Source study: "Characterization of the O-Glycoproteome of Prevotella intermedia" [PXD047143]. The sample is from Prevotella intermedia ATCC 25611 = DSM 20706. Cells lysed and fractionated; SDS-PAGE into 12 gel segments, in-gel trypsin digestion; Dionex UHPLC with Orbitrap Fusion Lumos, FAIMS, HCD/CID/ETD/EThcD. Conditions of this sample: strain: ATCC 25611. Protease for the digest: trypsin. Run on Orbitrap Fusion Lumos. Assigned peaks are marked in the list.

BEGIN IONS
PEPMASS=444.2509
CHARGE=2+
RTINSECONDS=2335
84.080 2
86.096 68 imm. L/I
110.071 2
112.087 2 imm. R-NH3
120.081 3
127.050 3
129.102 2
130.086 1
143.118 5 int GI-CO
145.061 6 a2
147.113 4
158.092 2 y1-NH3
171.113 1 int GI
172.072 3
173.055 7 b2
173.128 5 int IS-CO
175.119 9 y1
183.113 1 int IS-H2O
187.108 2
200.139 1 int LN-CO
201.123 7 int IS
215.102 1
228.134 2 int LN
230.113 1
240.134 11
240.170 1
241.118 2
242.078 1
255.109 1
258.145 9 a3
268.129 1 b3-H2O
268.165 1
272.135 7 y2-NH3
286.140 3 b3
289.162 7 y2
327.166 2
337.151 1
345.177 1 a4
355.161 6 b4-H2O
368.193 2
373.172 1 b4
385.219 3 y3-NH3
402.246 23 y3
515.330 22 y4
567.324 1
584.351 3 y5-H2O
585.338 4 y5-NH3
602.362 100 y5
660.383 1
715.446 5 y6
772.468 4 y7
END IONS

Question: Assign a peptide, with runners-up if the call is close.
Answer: N[+0.9840]GISLLNR - confident, 99%

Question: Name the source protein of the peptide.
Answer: Uncharacterized protein (CTM58_05150, A0A2M8TUB2), residues 112 to 119 (other genes whose proteins hold it: 10).

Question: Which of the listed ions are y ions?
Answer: y1, y2, y3, y4, y5, y6 and y7.

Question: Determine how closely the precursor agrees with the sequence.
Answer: We calculate m/z 444.2509, so the error is 0.0 ppm.